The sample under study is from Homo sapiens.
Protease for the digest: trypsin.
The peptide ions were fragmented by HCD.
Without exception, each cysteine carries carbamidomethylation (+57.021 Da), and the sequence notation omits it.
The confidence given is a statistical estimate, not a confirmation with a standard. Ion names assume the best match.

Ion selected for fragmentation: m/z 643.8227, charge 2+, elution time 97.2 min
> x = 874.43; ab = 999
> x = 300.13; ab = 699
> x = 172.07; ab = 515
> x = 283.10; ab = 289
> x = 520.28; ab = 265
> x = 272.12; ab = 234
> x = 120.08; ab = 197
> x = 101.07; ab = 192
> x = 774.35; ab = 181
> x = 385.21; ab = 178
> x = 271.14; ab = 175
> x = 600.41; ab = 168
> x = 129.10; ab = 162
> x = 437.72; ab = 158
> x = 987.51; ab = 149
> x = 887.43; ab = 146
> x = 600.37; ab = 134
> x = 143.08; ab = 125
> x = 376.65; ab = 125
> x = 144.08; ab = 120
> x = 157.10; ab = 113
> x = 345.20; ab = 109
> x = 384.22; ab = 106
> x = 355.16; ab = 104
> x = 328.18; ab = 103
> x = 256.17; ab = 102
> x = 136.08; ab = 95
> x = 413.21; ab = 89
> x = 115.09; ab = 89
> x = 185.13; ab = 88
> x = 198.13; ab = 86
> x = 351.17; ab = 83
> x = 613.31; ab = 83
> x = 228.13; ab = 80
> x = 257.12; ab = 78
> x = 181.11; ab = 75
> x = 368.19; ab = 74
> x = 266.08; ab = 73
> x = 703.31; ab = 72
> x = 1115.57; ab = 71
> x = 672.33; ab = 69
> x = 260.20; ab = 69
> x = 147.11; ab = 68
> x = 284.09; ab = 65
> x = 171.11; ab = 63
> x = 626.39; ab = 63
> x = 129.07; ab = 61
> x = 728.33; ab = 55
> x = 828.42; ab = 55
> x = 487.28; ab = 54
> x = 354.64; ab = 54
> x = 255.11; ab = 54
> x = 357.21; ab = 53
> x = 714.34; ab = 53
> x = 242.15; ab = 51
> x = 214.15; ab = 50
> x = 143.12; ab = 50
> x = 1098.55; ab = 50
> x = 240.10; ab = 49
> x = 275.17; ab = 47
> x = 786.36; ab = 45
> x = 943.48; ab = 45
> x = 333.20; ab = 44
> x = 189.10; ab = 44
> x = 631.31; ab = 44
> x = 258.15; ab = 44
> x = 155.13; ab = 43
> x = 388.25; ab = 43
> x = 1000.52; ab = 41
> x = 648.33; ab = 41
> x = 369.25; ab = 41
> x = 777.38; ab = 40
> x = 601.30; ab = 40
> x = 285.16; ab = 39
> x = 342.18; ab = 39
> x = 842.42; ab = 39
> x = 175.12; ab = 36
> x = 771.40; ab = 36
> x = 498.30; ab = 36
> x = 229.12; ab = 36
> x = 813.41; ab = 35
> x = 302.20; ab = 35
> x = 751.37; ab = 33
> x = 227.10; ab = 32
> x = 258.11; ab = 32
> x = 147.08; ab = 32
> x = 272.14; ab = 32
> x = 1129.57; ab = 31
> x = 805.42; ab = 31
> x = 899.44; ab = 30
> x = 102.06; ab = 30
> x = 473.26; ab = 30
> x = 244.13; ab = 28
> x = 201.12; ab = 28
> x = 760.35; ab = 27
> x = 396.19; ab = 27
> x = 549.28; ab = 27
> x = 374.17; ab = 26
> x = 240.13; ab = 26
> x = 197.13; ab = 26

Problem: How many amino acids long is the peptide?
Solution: The peptide has 10 residues.

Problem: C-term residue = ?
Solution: It is lysine (K).

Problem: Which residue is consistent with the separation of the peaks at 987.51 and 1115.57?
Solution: A gap of 128.06 fits glutamine (Q), residue mass 128.06.

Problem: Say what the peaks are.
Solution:
- 874.43: y7+
- 300.13: b2+
- 172.07: b1+
- 283.10: b2-NH3+
- 520.28: y4+
- 120.08: imm. F
- 101.07: imm. Q
- 129.10: y1-H2O+
- 437.72: y7++
- 987.51: y8+
- 144.08: a1+
- 355.16: internal PEQ
- 413.21: b3+
- 1115.57: y9+
- 147.11: y1+
- 728.33: internal PEQPFE
- 242.15: internal QL
- 214.15: internal QL-CO
- 1098.55: y9-NH3+
- 240.10: internal EQ-H2O
- 631.31: y5-NH3+
- 258.15: y2-H2O+
- 648.33: y5+
- 777.38: y6+
- 227.10: internal PE
- 258.11: internal EQ
- 272.14: a2+
- 102.06: imm. E
- 760.35: y6-NH3+
- 396.19: b3-NH3+
- 549.28: y9-H2O++
- 374.17: internal PFE

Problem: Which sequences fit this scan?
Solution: [Carbamyl]-QQLPEQPFEK
P(correct): 99%

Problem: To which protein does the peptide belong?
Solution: 28S rRNA (cytosine(4447)-C(5))-methyltransferase (NOP2, P46087), residues 758 to 767.

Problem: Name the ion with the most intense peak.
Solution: Assignment for m/z 874.43: y7+, i.e. the last 7 residues (PEQPFEK), charge 1+.

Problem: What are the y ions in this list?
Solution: y1, y4, y5, y6, y7, y8 and y9.

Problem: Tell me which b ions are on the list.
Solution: b1, b2 and b3.